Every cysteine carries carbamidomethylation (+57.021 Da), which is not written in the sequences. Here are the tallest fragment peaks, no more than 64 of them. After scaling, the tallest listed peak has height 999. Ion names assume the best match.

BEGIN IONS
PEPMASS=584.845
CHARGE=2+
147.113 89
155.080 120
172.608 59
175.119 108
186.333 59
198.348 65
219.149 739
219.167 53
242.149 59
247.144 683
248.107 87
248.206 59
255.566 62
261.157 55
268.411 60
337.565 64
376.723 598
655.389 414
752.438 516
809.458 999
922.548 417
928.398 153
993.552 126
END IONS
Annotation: 175.119 y1, 655.389 y6, 752.438 y7, 376.723 y7^2, 809.458 y8, 922.548 y9, 247.144 b2, 219.149 a2, 155.080 internal GP
Rank 1: VFIGPPAQAIR
ID confidence: confident
Bond coverage: 5 of 10
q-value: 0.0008
Species: Caenorhabditis elegans
Neutral mass: 1167.675 Da
Order not fixed by the main ion series: V1-F2, P6-I10

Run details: The biological material was derived from Caenorhabditis elegans. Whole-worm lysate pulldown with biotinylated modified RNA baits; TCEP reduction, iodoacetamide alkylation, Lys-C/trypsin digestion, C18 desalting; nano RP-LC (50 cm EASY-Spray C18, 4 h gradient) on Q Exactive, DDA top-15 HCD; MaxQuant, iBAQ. Cleaved with trypsin. Instrument for these spectra: Q Exactive. Fragments with a clear isotope pattern were recalculated as singly charged ions.